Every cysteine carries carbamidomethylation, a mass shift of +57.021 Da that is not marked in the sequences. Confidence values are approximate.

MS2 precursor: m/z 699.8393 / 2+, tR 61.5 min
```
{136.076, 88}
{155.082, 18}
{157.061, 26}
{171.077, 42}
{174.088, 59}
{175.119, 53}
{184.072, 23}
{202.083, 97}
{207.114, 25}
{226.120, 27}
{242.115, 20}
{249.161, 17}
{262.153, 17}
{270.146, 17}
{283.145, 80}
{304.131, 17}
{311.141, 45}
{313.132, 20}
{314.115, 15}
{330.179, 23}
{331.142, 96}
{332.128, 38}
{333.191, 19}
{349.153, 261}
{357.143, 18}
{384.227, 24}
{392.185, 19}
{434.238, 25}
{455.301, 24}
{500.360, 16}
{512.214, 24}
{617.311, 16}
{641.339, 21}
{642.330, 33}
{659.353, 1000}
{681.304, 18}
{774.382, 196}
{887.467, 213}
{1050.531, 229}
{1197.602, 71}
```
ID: NSFYLDPQTASR
Probability: 0.99
Error: +4.6 ppm | Explained intensity: 89% | From protein: Laminin subunit alpha-3 (LAMA3, Q16787) | Protein positions: 1235-1246 | Organism: Homo sapiens | Precursor neutral mass: 1397.664 Da | Stretches of unproven order: N1-S2, P7-Q8
Fragment annotation: 659.353 = y6; 349.153 = b3; 1050.531 = y9; 887.467 = y8; 774.382 = y7; 202.083 = b2; 331.142 = b3-H2O; 136.076 = imm Y; 283.145 = int. FY-CO; 1197.602 = y10; 174.088 = a2; 175.119 = y1; 311.141 = int. FY; 332.128 = b3-NH3; 642.330 = y6-NH3; 226.120 = int. PQ; 434.238 = y4; 512.214 = b4; 184.072 = b2-H2O; 330.179 = y6^2; 641.339 = y6-H2O; 333.191 = y3; 392.185 = int. YLD; 262.153 = y2

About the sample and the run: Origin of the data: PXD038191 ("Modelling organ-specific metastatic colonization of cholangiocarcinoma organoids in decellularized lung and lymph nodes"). The sample analysed here came from Homo sapiens. Proteins were digested with trypsin. How were the spectra acquired? On Orbitrap Fusion Lumos, using HCD.